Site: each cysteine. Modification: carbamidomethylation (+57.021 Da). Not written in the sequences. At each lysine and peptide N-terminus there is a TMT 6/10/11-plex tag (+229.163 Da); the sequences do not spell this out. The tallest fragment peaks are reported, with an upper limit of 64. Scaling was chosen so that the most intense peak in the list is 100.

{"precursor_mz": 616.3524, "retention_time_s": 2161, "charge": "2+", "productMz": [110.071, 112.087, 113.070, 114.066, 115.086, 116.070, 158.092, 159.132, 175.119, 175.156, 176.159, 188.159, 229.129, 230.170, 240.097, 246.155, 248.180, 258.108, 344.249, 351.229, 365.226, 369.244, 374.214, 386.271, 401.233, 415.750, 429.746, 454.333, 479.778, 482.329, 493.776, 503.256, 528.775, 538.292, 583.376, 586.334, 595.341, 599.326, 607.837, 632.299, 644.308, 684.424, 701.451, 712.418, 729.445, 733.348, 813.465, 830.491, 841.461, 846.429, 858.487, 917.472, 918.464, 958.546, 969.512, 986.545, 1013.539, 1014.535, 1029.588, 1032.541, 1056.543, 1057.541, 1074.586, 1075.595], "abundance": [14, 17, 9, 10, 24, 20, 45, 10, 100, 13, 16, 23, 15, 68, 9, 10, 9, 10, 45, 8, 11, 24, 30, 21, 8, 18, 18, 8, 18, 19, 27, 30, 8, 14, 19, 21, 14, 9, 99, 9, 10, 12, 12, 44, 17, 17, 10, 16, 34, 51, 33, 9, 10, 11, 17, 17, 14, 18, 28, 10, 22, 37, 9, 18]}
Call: RLTEEQAR [85%] or RITEEQAR [10%]
Leucine and isoleucine cannot be told apart here.
Chemical formula: C48[13C]4H91N16[15N]O17 | Precursor mass error: +1.5 ppm | Bonds covered: 7 of 7
Fragment assignments for the leading candidate:
  175.119 y_1
  246.155 y_2
  374.214 y_3
  503.256 y_4
  632.299 y_5
  733.348 y_6
  846.429 y_7
  386.271 b_1
  729.445 b_4
  365.226 b_4(2+)
  858.487 b_5
  429.746 b_5(2+)
  986.545 b_6
  493.776 b_6(2+)
  158.092 y_1-NH3
  229.129 y_2-NH3
  482.329 b_2-NH3
  583.376 b_3-NH3
  712.418 b_4-NH3
  841.461 b_5-NH3
  969.512 b_6-NH3
  701.451 a_4
  830.491 a_5
  958.546 a_6
  607.837 precursor-NH3(2+)
  240.097 int. EQ-H2O
  258.108 int. EQ
  112.087 R-NH3 immonium
  230.170 intact tag

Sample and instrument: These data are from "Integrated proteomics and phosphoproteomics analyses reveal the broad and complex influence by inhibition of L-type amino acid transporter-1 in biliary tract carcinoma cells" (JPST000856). The sample originates from Homo sapiens. Protease for the digest: trypsin. Analysis was carried out on Q Exactive.